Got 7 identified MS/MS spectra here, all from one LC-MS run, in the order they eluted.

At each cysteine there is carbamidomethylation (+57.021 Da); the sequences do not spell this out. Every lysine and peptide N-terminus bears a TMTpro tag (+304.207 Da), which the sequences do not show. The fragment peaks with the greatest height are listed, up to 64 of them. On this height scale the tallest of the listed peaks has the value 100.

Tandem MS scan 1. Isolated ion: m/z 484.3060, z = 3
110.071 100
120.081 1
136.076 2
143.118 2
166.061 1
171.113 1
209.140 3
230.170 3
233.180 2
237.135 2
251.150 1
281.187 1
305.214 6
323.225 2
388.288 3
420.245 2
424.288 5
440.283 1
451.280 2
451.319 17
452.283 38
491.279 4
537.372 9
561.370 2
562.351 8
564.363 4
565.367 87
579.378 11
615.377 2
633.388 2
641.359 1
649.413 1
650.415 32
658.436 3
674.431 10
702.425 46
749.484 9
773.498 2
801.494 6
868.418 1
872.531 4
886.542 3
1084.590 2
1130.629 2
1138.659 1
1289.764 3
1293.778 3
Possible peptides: {"FIHVAQK": "99%"}
Source protein: RAS guanyl-releasing protein 1 (Rasgrp1, Q9R1K8) | Organism: Rattus norvegicus | Residues whose order the peaks leave open: none
Fragment matches: 110.071 = immonium H, 120.081 = immonium F, 143.118 = VA-CO internal, 171.113 = VA internal, 209.140 = HV-CO internal, 237.135 = HV internal, 251.150 = IH internal, 305.214 = cleaved tag, 424.288 = a1, 451.319 = y1, 452.283 = b1, 537.372 = a2, 561.370 = y2-H2O, 562.351 = y2-NH3, 565.367 = b2, 579.378 = y2, 633.388 = y3-NH3, 650.415 = y3, 674.431 = a3, 702.425 = b3, 749.484 = y4, 773.498 = a4, 801.494 = b4, 872.531 = b5, 886.542 = y5

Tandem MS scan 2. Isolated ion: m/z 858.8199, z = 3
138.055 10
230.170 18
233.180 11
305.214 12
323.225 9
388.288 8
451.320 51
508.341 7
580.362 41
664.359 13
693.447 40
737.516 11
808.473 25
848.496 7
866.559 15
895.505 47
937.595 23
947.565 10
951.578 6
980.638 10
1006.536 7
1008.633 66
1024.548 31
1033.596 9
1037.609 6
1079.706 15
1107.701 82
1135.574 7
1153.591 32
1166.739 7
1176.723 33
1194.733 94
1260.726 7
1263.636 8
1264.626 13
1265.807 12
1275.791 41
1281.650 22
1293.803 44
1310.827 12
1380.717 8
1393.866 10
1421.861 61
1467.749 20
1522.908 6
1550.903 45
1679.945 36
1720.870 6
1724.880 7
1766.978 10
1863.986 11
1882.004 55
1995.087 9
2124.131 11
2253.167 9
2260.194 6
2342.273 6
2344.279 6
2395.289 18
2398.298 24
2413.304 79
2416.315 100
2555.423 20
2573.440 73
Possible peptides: {"KEAAVSVQEESDLEK": "99%"}
Source protein: Cytoplasmic dynein 1 intermediate chain 2 (Dync1i2, Q62871) | Organism: Rattus norvegicus | Residues whose order the peaks leave open: none
Fragment matches: 305.214 = cleaved tag, 451.320 = y1, 580.362 = y2, 693.447 = y3, 737.516 = b1, 808.473 = y4, 866.559 = b2, 895.505 = y5, 937.595 = b3, 980.638 = a4, 1006.536 = y6-H2O, 1008.633 = b4, 1024.548 = y6, 1079.706 = a5, 1107.701 = b5, 1135.574 = y7-H2O, 1153.591 = y7, 1166.739 = a6, 1176.723 = b6-H2O, 1194.733 = b6, 1263.636 = y8-H2O, 1264.626 = y8-NH3, 1265.807 = a7, 1275.791 = b7-H2O, 1281.650 = y8, 1293.803 = b7, 1380.717 = y9, 1393.866 = a8, 1421.861 = b8, 1467.749 = y10, 1522.908 = a9, 1550.903 = b9, 1679.945 = b10, 1766.978 = b11, 1863.986 = b12-H2O, 1882.004 = b12, 1995.087 = b13, 2124.131 = b14

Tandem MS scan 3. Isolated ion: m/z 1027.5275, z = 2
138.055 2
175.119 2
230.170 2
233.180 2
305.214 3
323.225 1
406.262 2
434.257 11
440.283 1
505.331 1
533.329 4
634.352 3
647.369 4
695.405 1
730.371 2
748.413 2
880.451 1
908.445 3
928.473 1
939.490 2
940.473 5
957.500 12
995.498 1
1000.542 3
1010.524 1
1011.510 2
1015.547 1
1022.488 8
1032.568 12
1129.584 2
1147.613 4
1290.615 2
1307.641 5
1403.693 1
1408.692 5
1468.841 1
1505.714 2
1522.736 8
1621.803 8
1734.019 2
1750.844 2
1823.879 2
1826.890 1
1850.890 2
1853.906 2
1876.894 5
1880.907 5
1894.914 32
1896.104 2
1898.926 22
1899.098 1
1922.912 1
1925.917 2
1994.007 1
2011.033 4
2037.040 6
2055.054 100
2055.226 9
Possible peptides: {"EVNTCNPSTITGTLSR": "99%"}
Source protein: Adhesion G protein-coupled receptor B2 (Adgrb2, D3ZN99) | Organism: Rattus norvegicus | Residues whose order the peaks leave open: P7-I10, T11-S15
Fragment matches: 175.119 = y1, 305.214 = cleaved tag, 406.262 = a1, 434.257 = b1, 505.331 = a2, 533.329 = b2, 634.352 = y6, 647.369 = b3, 748.413 = b4, 880.451 = a5, 908.445 = b5, 1015.547 = y10-NH3, 1022.488 = b6, 1032.568 = y10, 1129.584 = y11-NH3

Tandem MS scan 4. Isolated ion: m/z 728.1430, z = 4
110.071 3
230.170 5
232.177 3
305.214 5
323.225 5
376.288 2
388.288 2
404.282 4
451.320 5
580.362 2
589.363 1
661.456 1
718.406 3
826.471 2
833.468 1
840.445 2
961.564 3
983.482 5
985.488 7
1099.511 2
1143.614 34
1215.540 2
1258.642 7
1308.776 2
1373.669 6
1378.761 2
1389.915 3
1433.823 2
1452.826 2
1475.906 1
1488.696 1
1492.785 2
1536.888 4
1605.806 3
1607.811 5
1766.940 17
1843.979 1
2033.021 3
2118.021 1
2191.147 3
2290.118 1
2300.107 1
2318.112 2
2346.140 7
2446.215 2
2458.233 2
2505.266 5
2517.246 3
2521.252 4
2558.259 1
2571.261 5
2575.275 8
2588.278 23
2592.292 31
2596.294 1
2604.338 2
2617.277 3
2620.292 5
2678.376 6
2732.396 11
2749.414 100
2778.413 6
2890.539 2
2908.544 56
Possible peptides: {"VGGAEGTKLDDDFREMEK": "99%"}
Source protein: Endophilin-A2 (Sh3gl1, O35964) | Organism: Rattus norvegicus | Residues whose order the peaks leave open: G2-A4, G6-K8, F13-R14, E15-M16
Fragment matches: 305.214 = cleaved tag, 376.288 = a1, 404.282 = b1, 451.320 = y1, 580.362 = y2, 589.363 = b4, 718.406 = b5, 840.445 = y4, 1143.614 = y6, 1258.642 = y7, 1308.776 = b8, 1373.669 = y8, 1488.696 = y9, 1536.888 = b10, 1766.940 = b12

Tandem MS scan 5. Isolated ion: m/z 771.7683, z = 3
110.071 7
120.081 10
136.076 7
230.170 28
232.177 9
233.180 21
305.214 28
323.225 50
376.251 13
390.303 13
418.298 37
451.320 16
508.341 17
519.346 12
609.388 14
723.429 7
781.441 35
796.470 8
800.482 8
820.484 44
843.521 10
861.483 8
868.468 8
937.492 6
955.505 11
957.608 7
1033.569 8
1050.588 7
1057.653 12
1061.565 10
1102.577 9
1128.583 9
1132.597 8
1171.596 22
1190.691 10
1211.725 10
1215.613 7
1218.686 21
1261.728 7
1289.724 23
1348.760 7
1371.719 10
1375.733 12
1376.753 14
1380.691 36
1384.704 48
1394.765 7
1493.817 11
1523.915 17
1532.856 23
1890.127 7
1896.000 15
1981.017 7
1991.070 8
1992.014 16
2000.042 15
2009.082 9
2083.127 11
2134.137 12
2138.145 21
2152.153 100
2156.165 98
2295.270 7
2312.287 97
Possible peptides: {"LESFM[Oxidation]ETGKGASK": "90%"}
Source protein: Interferon-inducible double-stranded RNA-dependent protein kinase activator A (Prkra, Q4V8C7) | Organism: Rattus norvegicus | Residues whose order the peaks leave open: E2-F4, M5-G10, A11-S12
Fragment matches: 120.081 = immonium F, 305.214 = cleaved tag, 390.303 = a1, 418.298 = b1, 451.320 = y1, 519.346 = a2, 609.388 = y3, 781.441 = b4, 1532.856 = y9, 1896.000 = y12

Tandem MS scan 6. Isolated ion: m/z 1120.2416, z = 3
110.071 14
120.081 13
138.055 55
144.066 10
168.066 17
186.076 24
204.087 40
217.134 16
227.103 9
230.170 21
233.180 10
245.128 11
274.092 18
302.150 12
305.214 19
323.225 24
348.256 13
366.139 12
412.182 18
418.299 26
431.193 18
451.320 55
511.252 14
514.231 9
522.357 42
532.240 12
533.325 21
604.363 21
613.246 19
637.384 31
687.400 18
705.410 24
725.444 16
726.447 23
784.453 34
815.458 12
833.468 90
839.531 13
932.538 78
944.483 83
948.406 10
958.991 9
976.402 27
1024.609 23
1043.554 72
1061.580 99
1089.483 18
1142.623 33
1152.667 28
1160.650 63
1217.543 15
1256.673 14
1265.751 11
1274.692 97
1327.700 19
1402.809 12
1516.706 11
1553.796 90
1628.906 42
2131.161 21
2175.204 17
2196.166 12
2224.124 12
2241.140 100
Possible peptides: {"IDATQVEVNPFGETPEGQVVCFDAK": "99%"}
Source protein: Succinate--CoA ligase [GDP-forming] subunit beta, mitochondrial (Suclg2, A0A8I6AHY6) | Organism: Rattus norvegicus | Residues whose order the peaks leave open: P10-T14, P15-E16, G17-Q18
Fragment matches: 120.081 = immonium F, 217.134 = PF-CO internal, 227.103 = PE internal, 245.128 = PF internal, 302.150 = PFG internal, 305.214 = cleaved tag, 412.182 = PEGQ internal, 418.299 = b1, 431.193 = PFGE internal, 451.320 = y1, 511.252 = PEGQV internal, 522.357 = y2, 532.240 = PFGET internal, 533.325 = b2, 604.363 = b3, 637.384 = y3, 687.400 = b4-H2O, 705.410 = b4, 784.453 = y4, 815.458 = b5-H2O, 833.468 = b5, 932.538 = b6, 944.483 = y5, 1043.554 = y6, 1061.580 = b7, 1142.623 = y7, 1160.650 = b8, 1256.673 = b9-H2O, 1274.692 = b9, 1327.700 = y9, 1553.796 = y11

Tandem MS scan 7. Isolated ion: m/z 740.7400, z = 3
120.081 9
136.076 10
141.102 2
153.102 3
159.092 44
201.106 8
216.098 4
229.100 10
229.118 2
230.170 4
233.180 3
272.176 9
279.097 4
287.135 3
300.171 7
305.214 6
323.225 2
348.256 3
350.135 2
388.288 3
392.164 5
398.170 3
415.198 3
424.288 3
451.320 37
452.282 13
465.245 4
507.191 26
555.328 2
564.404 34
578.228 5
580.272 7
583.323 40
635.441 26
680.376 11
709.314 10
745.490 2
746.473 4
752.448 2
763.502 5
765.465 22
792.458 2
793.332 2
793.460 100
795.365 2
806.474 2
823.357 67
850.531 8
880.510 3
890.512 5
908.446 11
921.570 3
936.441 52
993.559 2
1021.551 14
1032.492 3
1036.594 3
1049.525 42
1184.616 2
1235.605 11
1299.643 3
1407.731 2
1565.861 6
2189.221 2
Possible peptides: {"FMPIPMYDASQALK": "99%"}
Source protein: Capping protein regulator and myosin 1 linker 1 (Carmil1, A0A8I6A2B1) | Organism: Rattus norvegicus | Residues whose order the peaks leave open: none
Fragment matches: 120.081 = immonium F, 136.076 = immonium Y, 201.106 = MP-CO internal, 216.098 = SQ internal, 229.100 = MP internal, 279.097 = YD internal, 287.135 = ASQ internal, 305.214 = cleaved tag, 350.135 = YDA internal, 392.164 = PMY internal, 424.288 = a1, 451.320 = y1, 452.282 = b1, 507.191 = PMYD internal, 555.328 = a2, 564.404 = y2, 578.228 = PMYDA internal, 583.323 = b2, 635.441 = y3, 680.376 = b3, 745.490 = y4-H2O, 746.473 = y4-NH3, 763.502 = y4, 765.465 = a4, 793.460 = b4, 850.531 = y5, 890.512 = b5, 921.570 = y6, 993.559 = a6, 1021.551 = b6, 1036.594 = y7, 1184.616 = b7, 1299.643 = b8

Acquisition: The sample comes from Rattus norvegicus. Sample details: material: hippocampus; time: aged (70 weeks old at start); tmt mix: ethanol gavage and water gavage rats; fraction: 20. Proteins were proteolysed with trypsin. The measurements were made on Q Exactive HF.